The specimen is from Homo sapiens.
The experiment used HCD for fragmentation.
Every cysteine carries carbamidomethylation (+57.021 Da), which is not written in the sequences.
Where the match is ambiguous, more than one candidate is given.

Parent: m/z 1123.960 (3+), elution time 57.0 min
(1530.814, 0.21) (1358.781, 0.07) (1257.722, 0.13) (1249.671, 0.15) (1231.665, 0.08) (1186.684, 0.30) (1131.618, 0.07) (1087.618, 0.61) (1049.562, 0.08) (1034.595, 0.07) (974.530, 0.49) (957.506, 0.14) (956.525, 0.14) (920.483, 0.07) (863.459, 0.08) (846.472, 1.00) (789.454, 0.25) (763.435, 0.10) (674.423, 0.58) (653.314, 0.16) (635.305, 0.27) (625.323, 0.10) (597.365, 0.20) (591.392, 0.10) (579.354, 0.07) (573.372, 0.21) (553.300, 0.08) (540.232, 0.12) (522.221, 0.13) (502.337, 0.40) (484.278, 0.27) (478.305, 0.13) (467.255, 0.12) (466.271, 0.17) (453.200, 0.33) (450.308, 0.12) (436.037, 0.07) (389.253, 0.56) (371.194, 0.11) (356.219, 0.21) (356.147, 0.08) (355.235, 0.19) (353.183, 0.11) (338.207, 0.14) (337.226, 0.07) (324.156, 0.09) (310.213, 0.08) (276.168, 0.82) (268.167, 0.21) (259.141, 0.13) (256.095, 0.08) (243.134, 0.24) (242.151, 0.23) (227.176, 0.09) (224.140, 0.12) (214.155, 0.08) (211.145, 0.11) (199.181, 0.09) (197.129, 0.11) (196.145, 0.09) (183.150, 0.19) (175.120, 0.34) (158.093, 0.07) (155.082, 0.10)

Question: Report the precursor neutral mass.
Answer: 3368.858 Da [(m/z − 1.00728) × 3].

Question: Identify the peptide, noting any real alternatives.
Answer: {"QLLELPPEESLPLGPLLGDTAVIQGDTALITR": "99%"}

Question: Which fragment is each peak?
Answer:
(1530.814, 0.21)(y(15)) (1358.781, 0.07)(y(13)) (1257.722, 0.13)(y(12)) (1249.671, 0.15)(b(11)) (1231.665, 0.08)(b(11)-H2O) (1186.684, 0.30)(y(11)) (1131.618, 0.07)(unassigned) (1087.618, 0.61)(y(10)) (1049.562, 0.08)(b(9)) (1034.595, 0.07)(unassigned) (974.530, 0.49)(y(9)) (957.506, 0.14)(y(9)-NH3) (956.525, 0.14)(y(9)-H2O) (920.483, 0.07)(unassigned) (863.459, 0.08)(unassigned) (846.472, 1.00)(y(8)) (789.454, 0.25)(y(7)) (763.435, 0.10)(unassigned) (674.423, 0.58)(y(6)) (653.314, 0.16)(internal-PPEESL) (635.305, 0.27)(unassigned) (625.323, 0.10)(unassigned) (597.365, 0.20)(b(5)) (591.392, 0.10)(internal-PLGPLL) (579.354, 0.07)(b(5)-H2O) (573.372, 0.21)(y(5)) (553.300, 0.08)(unassigned) (540.232, 0.12)(internal-PPEES) (522.221, 0.13)(unassigned) (502.337, 0.40)(y(4)) (484.278, 0.27)(b(4)) (478.305, 0.13)(internal-PLGPL) (467.255, 0.12)(b(4)-NH3) (466.271, 0.17)(b(4)-H2O) (453.200, 0.33)(internal-PPEE) (450.308, 0.12)(unassigned) (436.037, 0.07)(unassigned) (389.253, 0.56)(y(3)) (371.194, 0.11)(unassigned) (356.219, 0.21)(internal-LLE) (356.147, 0.08)(internal-PEE) (355.235, 0.19)(b(3)) (353.183, 0.11)(unassigned) (338.207, 0.14)(b(3)-NH3) (337.226, 0.07)(b(3)-H2O) (324.156, 0.09)(internal-PPE) (310.213, 0.08)(unassigned) (276.168, 0.82)(y(2)) (268.167, 0.21)(internal-PLG) (259.141, 0.13)(y(2)-NH3) (256.095, 0.08)(unassigned) (243.134, 0.24)(internal-LE) (242.151, 0.23)(b(2)) (227.176, 0.09)(internal-LL) (224.140, 0.12)(b(2)-H2O) (214.155, 0.08)(a(2)) (211.145, 0.11)(internal-LP) (199.181, 0.09)(internal-LL-CO) (197.129, 0.11)(unassigned) (196.145, 0.09)(unassigned) (183.150, 0.19)(internal-LP-CO) (175.120, 0.34)(y(1)) (158.093, 0.07)(y(1)-NH3) (155.082, 0.10)(internal-GP)

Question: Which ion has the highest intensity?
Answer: m/z 846.472 corresponds to y(8), i.e. the last 8 residues (GDTALITR), charge 1+.

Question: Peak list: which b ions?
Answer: b2, b3, b4, b5, b9 and b11.

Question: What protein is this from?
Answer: Putative hydrolase DDAH2 (DDAH2, O95865), residues 59 to 90.